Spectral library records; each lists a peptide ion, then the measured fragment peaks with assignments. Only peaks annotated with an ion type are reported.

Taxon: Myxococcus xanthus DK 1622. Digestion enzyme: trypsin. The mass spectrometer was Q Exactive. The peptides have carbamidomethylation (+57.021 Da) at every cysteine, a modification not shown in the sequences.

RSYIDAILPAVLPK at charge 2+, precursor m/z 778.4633
129.1024 14 y1-H2O
130.0859 2 y1-NH3
136.0755 1 imm(Y)
141.1023 4 internal PA-CO
147.1128 18 y1
169.0970 14 internal PA
211.1448 2 internal LP
226.1550 18 y2-H2O
227.1391 1 y2-NH3
244.1656 100 y2
268.1660 14 internal PAV
357.2495 13 y3
381.2505 4 internal LPAV
410.2209 4 b7++
466.7631 10 b8++
515.2871 9 b9++
550.8105 4 b10++
600.3452 2 b11++
624.4075 4 y6
635.3154 17 b5
706.3544 5 b6
819.4345 15 b7
904.5216 2 a8
921.6210 2 y9
932.5183 33 b8
1100.6085 16 b10
1199.6769 24 b11
1284.7651 26 a12
1312.7627 44 b12
Match probability: 0.99

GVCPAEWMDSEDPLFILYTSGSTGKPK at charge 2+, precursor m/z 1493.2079
244.1662 13 y2
298.1397 31 internal PAE
317.1281 22 b3
329.1280 13 internal CPA
429.2818 10 y4
458.1705 24 internal CPAE
484.2198 16 internal PAEW
530.3316 9 y5
586.2616 8 a6
614.2598 21 b6
674.3907 15 y7
730.2864 21 internal PAEWMD
761.4135 24 y8
772.3467 10 a7
800.3397 23 b7
862.4604 50 y9
931.3826 14 b8
1025.5270 48 y10
1046.4103 8 b9
1138.6093 53 y11
1251.6951 31 y12
1335.1426 16 y24++
1377.5033 18 b12
1398.7736 24 y13
1608.9008 100 y15
1723.9271 28 y16
1852.9678 9 y17
1940.0087 26 y18
2055.0376 22 y19
2186.0854 25 y20
2372.1497 17 y21
Match probability: 0.99